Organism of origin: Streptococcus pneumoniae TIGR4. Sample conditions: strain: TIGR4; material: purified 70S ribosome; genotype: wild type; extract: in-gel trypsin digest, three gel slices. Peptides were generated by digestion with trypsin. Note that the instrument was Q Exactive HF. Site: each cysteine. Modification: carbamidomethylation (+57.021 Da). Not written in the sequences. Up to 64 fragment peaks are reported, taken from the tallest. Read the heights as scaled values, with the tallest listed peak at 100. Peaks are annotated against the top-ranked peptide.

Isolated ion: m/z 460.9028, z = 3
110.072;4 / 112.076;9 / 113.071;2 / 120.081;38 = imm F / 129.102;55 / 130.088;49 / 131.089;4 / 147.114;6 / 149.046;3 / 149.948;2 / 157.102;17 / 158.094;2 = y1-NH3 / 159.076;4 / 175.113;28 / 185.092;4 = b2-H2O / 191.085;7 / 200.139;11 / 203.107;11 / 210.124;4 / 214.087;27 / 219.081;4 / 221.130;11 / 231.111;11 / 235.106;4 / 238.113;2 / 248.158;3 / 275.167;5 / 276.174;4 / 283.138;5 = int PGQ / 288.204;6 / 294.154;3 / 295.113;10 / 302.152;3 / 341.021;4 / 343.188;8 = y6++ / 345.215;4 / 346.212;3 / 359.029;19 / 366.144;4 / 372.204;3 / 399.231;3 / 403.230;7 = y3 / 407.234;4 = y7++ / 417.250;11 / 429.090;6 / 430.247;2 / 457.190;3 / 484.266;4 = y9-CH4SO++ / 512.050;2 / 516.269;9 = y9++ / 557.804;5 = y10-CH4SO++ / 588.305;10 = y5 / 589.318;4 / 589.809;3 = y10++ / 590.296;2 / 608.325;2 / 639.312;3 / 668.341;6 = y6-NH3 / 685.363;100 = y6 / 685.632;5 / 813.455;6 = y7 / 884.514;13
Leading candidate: TTFM[Oxidation]AKPGQVER (secure, 99%)
PTMs: oxidation on M4; Calculated mass: 1379.6867 Da; Mass error: -0.1 ppm; Intensity explained: 34%; Backbone bonds with an ion: 6 of 11; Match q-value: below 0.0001; Source protein: Large ribosomal subunit protein uL13 (rplM, A0A0H2UNF0); Residues: 4-15; Precursor neutral mass: 1379.687 Da